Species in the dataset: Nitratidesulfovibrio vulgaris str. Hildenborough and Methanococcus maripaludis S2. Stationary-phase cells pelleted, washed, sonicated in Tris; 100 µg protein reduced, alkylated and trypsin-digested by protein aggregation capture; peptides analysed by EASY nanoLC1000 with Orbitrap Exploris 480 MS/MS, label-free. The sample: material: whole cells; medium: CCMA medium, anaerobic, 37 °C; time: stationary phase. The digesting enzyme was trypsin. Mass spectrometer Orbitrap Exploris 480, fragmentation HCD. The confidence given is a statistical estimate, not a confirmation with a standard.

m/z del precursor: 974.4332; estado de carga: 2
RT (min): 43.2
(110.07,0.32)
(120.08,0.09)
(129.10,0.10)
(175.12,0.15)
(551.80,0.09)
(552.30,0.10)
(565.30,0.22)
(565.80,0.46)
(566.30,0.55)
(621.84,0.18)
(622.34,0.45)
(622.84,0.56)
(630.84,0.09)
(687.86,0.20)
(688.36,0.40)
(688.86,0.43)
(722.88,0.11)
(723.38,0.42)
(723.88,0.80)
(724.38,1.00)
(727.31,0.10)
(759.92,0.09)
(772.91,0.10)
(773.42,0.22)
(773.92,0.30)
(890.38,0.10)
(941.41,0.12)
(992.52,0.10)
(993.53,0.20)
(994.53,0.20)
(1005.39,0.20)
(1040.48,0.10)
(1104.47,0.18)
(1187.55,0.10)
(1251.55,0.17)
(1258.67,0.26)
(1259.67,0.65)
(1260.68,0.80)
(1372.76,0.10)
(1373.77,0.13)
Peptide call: ISSFDFFVDYSGSMAM(ox)K
Certainty: about even
Alternatives: ISSFDFFVDYSGSM(ox)AMK - about even
The doubt is over which residue is modified.
Protein match: OmpA family protein (DVU_1422, Q72C62)
Taxon: Nitratidesulfovibrio vulgaris
Neutral mass: 1946.852 Da
Ion assignments for the first candidate:
m/z 1104.47: y10
m/z 1251.55: y11
m/z 941.41: y9-CH4SO
m/z 129.10: y1-H2O
m/z 727.31: y7
m/z 1187.55: y11-CH4SO
m/z 1040.48: b9-H2O
m/z 890.38: y8
m/z 120.08: imm(F)